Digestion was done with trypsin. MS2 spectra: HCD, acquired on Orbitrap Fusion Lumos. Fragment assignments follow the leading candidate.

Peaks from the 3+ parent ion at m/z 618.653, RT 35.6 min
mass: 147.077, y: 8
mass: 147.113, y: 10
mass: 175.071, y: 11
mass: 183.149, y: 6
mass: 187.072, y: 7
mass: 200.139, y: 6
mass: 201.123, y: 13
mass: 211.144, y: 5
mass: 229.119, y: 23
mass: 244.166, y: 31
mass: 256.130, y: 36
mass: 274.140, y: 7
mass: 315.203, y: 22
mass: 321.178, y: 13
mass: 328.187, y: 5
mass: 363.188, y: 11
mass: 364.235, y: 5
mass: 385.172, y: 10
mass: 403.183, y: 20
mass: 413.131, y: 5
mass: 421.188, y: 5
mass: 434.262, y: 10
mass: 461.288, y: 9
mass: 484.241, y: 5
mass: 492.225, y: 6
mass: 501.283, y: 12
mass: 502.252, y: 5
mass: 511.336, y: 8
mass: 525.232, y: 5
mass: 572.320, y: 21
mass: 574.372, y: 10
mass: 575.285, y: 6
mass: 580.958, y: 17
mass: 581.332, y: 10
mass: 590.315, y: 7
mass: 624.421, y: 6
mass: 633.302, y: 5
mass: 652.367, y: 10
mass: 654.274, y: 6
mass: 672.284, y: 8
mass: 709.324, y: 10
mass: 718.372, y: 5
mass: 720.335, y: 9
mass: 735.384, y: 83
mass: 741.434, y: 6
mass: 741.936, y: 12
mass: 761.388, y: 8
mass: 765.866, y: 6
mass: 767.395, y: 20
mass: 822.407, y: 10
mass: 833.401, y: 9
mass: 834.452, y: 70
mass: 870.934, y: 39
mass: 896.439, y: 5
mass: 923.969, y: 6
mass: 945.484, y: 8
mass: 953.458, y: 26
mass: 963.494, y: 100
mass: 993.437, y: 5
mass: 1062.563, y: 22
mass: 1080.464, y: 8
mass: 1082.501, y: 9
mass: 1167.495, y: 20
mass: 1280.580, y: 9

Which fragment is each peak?
y1 at 147.113; y3 at 363.188; y5 at 590.315; y6 at 718.372; y7 at 833.401; y8 at 993.437; y9 at 1080.464; y10 at 1167.495; y11 at 1280.580; y12(2+) at 709.324; y13(2+) at 765.866; y14(2+) at 822.407; y15(2+) at 870.934; y15(3+) at 580.958; b2 at 211.144; b5 at 574.372; a2 at 183.149

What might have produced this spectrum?
IPLLHISSC(cam)DQNISEK
Match probability: 99%